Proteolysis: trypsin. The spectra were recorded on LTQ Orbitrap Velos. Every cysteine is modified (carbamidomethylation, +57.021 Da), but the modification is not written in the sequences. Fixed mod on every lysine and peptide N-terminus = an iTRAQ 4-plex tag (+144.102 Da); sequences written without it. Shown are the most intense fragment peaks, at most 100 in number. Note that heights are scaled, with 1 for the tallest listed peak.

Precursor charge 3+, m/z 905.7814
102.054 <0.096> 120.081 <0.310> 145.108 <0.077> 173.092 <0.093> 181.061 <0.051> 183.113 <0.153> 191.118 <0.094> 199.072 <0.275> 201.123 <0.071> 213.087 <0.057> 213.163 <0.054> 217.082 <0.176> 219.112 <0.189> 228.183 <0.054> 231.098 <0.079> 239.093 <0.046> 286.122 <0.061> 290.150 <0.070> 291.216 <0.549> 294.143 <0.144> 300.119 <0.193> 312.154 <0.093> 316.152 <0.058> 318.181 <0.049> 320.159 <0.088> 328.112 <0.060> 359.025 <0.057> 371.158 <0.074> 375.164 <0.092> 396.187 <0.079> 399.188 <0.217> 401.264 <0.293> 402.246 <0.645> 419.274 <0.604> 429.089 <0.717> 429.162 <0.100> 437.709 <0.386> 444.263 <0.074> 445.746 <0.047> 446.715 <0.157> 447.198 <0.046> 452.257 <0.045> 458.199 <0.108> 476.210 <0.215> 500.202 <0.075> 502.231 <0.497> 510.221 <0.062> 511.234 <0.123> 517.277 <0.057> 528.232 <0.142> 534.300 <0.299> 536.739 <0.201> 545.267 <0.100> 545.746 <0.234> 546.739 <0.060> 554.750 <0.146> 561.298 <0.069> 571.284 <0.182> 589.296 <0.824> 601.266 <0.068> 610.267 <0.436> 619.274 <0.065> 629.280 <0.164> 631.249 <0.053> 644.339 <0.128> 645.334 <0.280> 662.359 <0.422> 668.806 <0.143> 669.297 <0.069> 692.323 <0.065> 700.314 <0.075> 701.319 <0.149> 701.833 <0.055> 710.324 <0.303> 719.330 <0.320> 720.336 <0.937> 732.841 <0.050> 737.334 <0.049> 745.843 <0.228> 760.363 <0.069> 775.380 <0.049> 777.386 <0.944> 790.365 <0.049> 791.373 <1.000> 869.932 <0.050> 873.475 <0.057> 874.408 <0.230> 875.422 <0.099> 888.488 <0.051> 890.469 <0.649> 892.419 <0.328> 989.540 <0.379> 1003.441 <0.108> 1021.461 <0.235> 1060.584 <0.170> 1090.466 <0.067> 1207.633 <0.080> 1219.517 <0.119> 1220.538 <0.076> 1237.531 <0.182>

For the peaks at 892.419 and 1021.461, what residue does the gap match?
Delta = 129.042; match: glutamate (E) (residue mass 129.043).

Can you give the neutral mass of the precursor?
(m/z − 1.00728) × 3 = 2714.322 Da.

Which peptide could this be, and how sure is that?
DDTIMATESEVTAFAVLDQDQK - confident, 99%

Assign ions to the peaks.
102.054 = Imm-E, 120.081 = Imm-F, 145.108 = intact tag, 173.092 = internal-AT, 183.113 = internal-VT-H2O, 191.118 = internal-AF-CO, 199.072 = internal-DT-H2O, 201.123 = internal-VT, 213.087 = internal-TE-H2O, 217.082 = internal-DT, 219.112 = internal-AF, 231.098 = internal-TE, 290.150 = internal-AFA, 291.216 = y1, 316.152 = internal-SEV, 318.181 = internal-FAV, 320.159 = internal-TAF, 375.164 = b2, 401.264 = y2-H2O, 402.246 = y2-NH3, 419.274 = y2, 458.199 = b3-H2O, 476.210 = b3, 517.277 = y3-NH3, 534.300 = y3, 561.298 = a4, 571.284 = b4-H2O, 589.296 = b4, 645.334 = y4-NH3, 662.359 = y4, 720.336 = b5, 760.363 = y5-NH3, 777.386 = y5, 791.373 = b6, 874.408 = b7-H2O, 890.469 = y6, 892.419 = b7, 989.540 = y7, 1021.461 = b8, 1060.584 = y8, 1207.633 = y9, 1219.517 = b10-H2O, 1237.531 = b10

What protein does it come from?
Adenosine kinase (ADK, P55263), residues 286 to 307.

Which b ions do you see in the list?
b2, b3, b4, b5, b6, b7, b8 and b10.

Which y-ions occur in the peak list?
y1, y2, y3, y4, y5, y6, y7, y8 and y9.

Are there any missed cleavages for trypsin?
It has none.